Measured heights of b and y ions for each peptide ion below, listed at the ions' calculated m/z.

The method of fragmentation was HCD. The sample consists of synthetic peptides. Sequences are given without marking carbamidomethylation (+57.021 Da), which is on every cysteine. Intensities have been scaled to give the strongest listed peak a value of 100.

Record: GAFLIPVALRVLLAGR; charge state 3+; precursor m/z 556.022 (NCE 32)
	175.119=1 "y1"
	276.134=18 "b3"
	389.218=10 "b4"
	484.822=1 "y9++"
	502.302=2 "b5"
	534.356=2 "y10++"
	582.882=100 "y11++"
	639.424=30 "y12++"
	695.966=17 "y13++"
	769.501=4 "y14++"

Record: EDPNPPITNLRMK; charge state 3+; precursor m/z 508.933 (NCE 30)
	147.113=1 "y1"
	245.077=4 "b2"
	381.718=1 "y6++"
	434.254=1 "y3"
	486.787=15 "y8++"
	535.313=100 "y9++"
	592.334=6 "y10++"
	640.861=6 "y11++"
	661.381=3 "y5"
	762.429=7 "y6"
	875.513=2 "y7"
	972.566=7 "y8"
	1069.619=5 "y9"

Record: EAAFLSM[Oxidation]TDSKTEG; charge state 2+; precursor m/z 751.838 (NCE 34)
	201.087=70 "b2"
	205.082=3 "y2"
	272.124=100 "b3"
	306.130=9 "y3"
	419.193=18 "b4"
	434.225=23 "y4"
	521.257=31 "y5"
	636.284=9 "y6"
	737.331=21 "y7"
	884.367=15 "y8"
	971.399=56 "y9"
	1084.483=19 "y10"
	1231.551=6 "y11"
	1302.588=3 "y12"

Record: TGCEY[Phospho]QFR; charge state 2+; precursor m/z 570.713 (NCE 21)
	159.076=5 "b2"
	175.119=8 "y1"
	319.107=13 "b3"
	322.187=6 "y2"
	448.150=7 "b4"
	450.246=6 "y3"
	491.678=100 "y6++"
	520.189=33 "y7++"
	691.179=4 "b5"
	693.276=24 "y4"
	819.238=2 "b6"
	822.318=29 "y5"
	966.306=3 "b7"
	982.349=9 "y6"
	1039.370=4 "y7"

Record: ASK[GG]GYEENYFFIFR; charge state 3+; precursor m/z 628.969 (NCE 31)
	159.076=4 "b2"
	175.119=10 "y1"
	291.674=3 "y4++"
	322.187=19 "y2"
	365.208=4 "y5++"
	401.214=6 "b3"
	435.271=36 "y3"
	440.196=1 "b7++"
	458.236=2 "b4"
	497.217=3 "b8++"
	578.749=4 "b9++"
	582.340=100 "y4"
	621.299=7 "b5"
	729.408=82 "y5"
	750.342=8 "b6"
	855.894=1 "b13++"
	863.915=2 "y12++"
	879.384=8 "b7"
	892.472=18 "y6"
	993.427=15 "b8"
	1006.515=9 "y7"
	1135.557=2 "y8"
	1156.491=6 "b9"

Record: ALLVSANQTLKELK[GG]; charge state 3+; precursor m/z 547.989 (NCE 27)
	131.081=2 "y1++"
	185.128=98 "b2"
	261.156=72 "y1"
	298.213=62 "b3"
	374.240=17 "y2"
	397.281=9 "b4"
	423.258=1 "y6++"
	484.313=3 "b5"
	487.287=7 "y7++"
	503.282=6 "y3"
	544.309=14 "y8++"
	555.350=1 "b6"
	579.828=17 "y9++"
	623.344=100 "y10++"
	631.377=23 "y4"
	672.878=92 "y11++"
	729.420=76 "y12++"
	744.461=21 "y5"
	785.962=2 "y13++"
	845.509=33 "y6"
	898.499=3 "b9"
	973.568=12 "y7"
	1087.611=12 "y8"
	1158.648=6 "y9"
	1245.680=13 "y10"

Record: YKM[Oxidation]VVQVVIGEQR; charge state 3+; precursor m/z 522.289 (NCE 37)
	175.119=23 "y1"
	245.124=3 "y4++"
	292.166=7 "b2"
	301.666=4 "y5++"
	303.178=34 "y2"
	383.202=10 "b6++"
	400.735=2 "y7++"
	432.220=6 "y3"
	432.736=3 "b7++"
	439.201=6 "b3"
	489.242=78 "y4"
	538.269=8 "b4"
	602.326=100 "y5"
	637.338=13 "b5"
	701.394=49 "y6"
	765.396=17 "b6"
	864.465=13 "b7"
	928.521=4 "y8"
	963.533=2 "b8"

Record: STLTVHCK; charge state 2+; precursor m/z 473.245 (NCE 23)
	147.113=9 "y1"
	189.087=49 "b2"
	302.171=8 "b3"
	307.143=28 "y2"
	322.663=4 "y5++"
	379.205=83 "y6++"
	403.219=14 "b4"
	429.729=24 "y7++"
	444.202=36 "y3"
	502.287=3 "b5"
	543.271=32 "y4"
	639.346=13 "b6"
	644.318=100 "y5"
	757.403=83 "y6"
	799.377=5 "b7"
	858.450=2 "y7"

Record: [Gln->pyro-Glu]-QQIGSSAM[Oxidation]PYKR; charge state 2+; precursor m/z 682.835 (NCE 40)
	175.119=47 "y1"
	240.098=72 "b2"
	303.214=12 "y2"
	353.182=32 "b3"
	391.205=1 "y6++"
	410.203=29 "b4"
	434.721=5 "y7++"
	466.277=5 "y3"
	478.237=2 "y8++"
	497.235=7 "b5"
	506.748=6 "y9++"
	563.330=100 "y4"
	584.267=1 "b6"
	710.365=12 "y5"
	781.403=9 "y6"
	868.435=10 "y7"
	955.467=7 "y8"
	1012.488=18 "y9"
	1125.572=2 "y10"

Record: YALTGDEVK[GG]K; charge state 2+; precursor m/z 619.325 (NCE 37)
	147.113=7 "y1"
	235.108=100 "b2"
	348.192=6 "b3"
	389.251=86 "y2"
	449.239=2 "b4"
	488.319=23 "y3"
	617.362=17 "y4"
	732.389=17 "y5"
	789.410=62 "y6"
	890.458=66 "y7"
	1003.542=24 "y8"
	1074.579=11 "y9"

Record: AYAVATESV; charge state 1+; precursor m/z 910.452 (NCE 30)
	118.086=1 "y1"
	205.118=10 "y2"
	235.108=37 "b2"
	306.145=100 "b3"
	405.213=31 "b4"
	476.250=11 "b5"
	506.246=8 "y5"
	577.298=5 "b6"
	605.314=3 "y6"
	706.341=3 "b7"
	793.373=1 "b8"

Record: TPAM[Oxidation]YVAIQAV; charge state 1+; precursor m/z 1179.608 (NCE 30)
	199.108=6 "b2"
	270.145=19 "b3"
	317.182=6 "y3"
	417.180=56 "b4"
	580.244=68 "b5"
	679.312=81 "b6"
	750.349=100 "b7"
	863.433=41 "b8"
	991.492=15 "b9"
	1062.529=5 "b10"

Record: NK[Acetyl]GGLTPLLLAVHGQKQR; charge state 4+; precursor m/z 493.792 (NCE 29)
	175.119=5 "y1"
	285.156=16 "b2"
	346.205=2 "y9+++"
	355.695=2 "b7++"
	377.209=36 "y6++"
	399.199=9 "b4"
	412.237=2 "b8++"
	426.744=12 "y7++"
	431.272=2 "y3"
	453.945=38 "y12+++"
	462.262=47 "y8++"
	487.628=2 "y13+++"
	512.283=14 "b5"
	518.804=72 "y9++"
	575.346=100 "y10++"
	613.330=21 "b6"
	616.353=25 "y5"
	631.888=38 "y11++"
	680.415=51 "y12++"
	753.411=21 "y6"
	823.467=13 "b8"
	852.480=3 "y7"
	923.517=8 "y8"